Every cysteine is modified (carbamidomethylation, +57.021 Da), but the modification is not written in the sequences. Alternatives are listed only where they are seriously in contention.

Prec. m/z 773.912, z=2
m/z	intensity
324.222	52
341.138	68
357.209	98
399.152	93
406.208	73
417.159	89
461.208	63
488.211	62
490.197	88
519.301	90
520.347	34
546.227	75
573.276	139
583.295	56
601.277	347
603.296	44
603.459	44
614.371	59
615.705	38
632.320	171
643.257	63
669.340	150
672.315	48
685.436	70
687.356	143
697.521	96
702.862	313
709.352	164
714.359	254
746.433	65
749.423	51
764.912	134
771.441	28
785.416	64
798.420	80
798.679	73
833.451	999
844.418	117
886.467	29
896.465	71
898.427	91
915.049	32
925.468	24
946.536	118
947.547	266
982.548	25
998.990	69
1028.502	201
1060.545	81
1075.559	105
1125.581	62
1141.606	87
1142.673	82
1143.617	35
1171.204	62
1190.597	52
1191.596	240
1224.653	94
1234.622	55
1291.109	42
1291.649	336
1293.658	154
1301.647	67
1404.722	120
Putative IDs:
#1 AALTDEISNLIQMK (99%)
Theoretical neutral mass: 1545.8072 Da; Explained intensity: 48%; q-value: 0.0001; From protein: RhoGAP-domain-containing protein (PDIGIT_LOCUS7163, A0A9W4UEZ5); Location: 763-776; Organism: Periconia digitata; Neutral mass: 1545.809 Da; Order not fixed by the main ion series: N9-L10, Q12-K14
Matched peaks:
mz,ion
357.21,b4
406.21,y3
519.30,y4
601.28,b6
702.86,y12(2+)
714.36,b7
746.43,y6
764.91,precursor-H2O(2+)
833.45,y7
898.43,b9-NH3
946.54,y8
1028.50,b10
1075.56,y9
1141.61,b11
1190.60,y10
1291.65,y11
1404.72,y12

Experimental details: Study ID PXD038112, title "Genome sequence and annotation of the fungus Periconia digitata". The sample originates from Periconia digitata. The sample: strain: Y3 (CNCM I-4278); material: mycelium. Proteolysis: trypsin. Run on timsTOF Pro.